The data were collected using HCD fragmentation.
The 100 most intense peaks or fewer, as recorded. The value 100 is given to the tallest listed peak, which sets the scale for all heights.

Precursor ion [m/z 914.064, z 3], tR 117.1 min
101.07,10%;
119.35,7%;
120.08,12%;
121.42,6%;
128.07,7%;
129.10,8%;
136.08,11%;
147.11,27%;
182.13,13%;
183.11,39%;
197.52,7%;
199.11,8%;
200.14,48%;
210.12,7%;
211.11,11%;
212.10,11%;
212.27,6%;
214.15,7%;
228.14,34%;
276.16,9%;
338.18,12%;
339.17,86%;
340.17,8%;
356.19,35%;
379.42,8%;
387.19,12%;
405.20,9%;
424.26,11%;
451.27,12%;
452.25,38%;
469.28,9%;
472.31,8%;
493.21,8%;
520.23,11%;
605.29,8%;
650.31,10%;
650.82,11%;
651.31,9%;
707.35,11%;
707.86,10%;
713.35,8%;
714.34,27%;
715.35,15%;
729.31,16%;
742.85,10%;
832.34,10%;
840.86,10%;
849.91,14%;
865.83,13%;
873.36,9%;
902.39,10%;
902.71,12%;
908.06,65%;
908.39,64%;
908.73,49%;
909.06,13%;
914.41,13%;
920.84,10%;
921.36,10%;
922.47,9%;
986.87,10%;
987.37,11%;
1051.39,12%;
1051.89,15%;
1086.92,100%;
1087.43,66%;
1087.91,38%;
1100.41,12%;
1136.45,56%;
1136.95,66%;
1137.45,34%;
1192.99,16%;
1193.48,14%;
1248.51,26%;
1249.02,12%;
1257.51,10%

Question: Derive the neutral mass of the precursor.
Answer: The expression (m/z − 1.00728) × 3 evaluates to 2739.170 Da.

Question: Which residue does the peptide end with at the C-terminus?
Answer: It is lysine (K).

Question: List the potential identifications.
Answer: QVQIVAEDQFC(cam)GHQGNDMYDEEK
Confidence: 99%

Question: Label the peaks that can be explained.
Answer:
y18++: 1086.92
b3-NH3+: 339.17
y19++ isotope: 1136.95
y18++ isotope: 1087.43
precursor-H2O+++: 908.06
precursor-H2O+++ isotope: 908.39
y19++: 1136.45
precursor-H2O+++ 2nd isotope: 908.73
a2+: 200.14
b4-NH3+: 452.25
b3+: 356.19
y19++ 2nd isotope: 1137.45
b2+: 228.14
y1+: 147.11
y21-NH3++: 1248.51
y20++: 1192.99
y17++ isotope: 1051.89
y20++ isotope: 1193.48
precursor-H2O+++ 3rd isotope: 909.06
b4-H2O+: 451.27
b3-H2O+: 338.18
Imm-F: 120.08
y9+: 1100.41
y17++: 1051.39
y3-H2O+: 387.19
y21-NH3++ isotope: 1249.02
b2-NH3+: 211.11
y4+: 520.23
y16++ isotope: 987.37
Imm-Y: 136.08
y16++: 986.87
a1+: 101.07
y15-NH3++: 920.84
b15-NH3++: 840.86
y2+: 276.16
b4+: 469.28
y3+: 405.20
y1-H2O+: 129.10
b3-NH3+ isotope: 340.17
b2-H2O+: 210.12

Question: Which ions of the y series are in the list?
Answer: y1, y2, y3, y4, y9, y16, y17, y18, y19 and y20.